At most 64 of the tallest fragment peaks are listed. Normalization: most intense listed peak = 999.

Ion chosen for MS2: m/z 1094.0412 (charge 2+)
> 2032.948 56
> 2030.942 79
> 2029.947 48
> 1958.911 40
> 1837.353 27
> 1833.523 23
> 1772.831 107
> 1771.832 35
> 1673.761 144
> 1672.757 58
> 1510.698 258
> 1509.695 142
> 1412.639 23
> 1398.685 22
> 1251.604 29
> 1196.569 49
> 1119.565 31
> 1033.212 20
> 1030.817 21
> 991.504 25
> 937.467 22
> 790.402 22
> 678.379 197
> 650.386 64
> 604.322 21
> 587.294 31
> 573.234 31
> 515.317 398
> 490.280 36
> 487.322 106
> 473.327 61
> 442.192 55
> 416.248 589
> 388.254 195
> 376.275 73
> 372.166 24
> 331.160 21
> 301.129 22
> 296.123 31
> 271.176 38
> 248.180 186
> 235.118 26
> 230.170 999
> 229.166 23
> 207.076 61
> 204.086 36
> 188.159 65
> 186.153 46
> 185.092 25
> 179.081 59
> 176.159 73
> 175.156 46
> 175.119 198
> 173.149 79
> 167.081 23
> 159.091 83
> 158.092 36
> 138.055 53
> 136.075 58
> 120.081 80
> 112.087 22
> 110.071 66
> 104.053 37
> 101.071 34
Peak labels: 175.119 y1, 490.280 y4, 604.322 y5, 790.402 y6, 937.467 y7, 1196.569 y9, 1412.639 y11, 1509.695 y12, 1672.757 y13, 1771.832 y14, 416.248 b1, 515.317 b2, 678.379 b3, 991.504 b6, 1119.565 b7, 158.092 y1-NH3, 271.176 y2-NH3, 587.294 y5-NH3, 388.254 a1, 487.322 a2, 650.386 a3, 167.081 int PS-H2O, 185.092 int PS, 301.129 int WN, 372.166 int WNA, 442.192 int PSEQ, 573.234 int PSEQM, 101.071 imm. Q, 104.053 imm. M, 112.087 imm. R-NH3, 120.081 imm. F, 136.075 imm. Y, 159.091 imm. W, 230.170 whole tag, 1510.698 y12 M+1
What it could be:
* (+229.16)-WVYPSEQMFWNAMLR - very strong
Modifications: a TMT 6/10/11-plex tag on the N-terminus | Chemical formula: C100[13C]4H148N23[15N]O24S2 | Calculated mass: 2186.0644 Da | Precursor error: +1.6 ppm | From protein: Holocytochrome c-type synthase (Hccs, P53702) | Organism: Mus musculus

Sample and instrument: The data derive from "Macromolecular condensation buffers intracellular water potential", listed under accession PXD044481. The specimen is from Mus musculus. Experimental condition: material: primary lung fibroblasts; tmt channels: control, hypoosmotic, hyperosmotic, low temperature, high temperature (duplicates) mixed in one run. Digestion was done with trypsin. Run on Q Exactive, fragmented with HCD.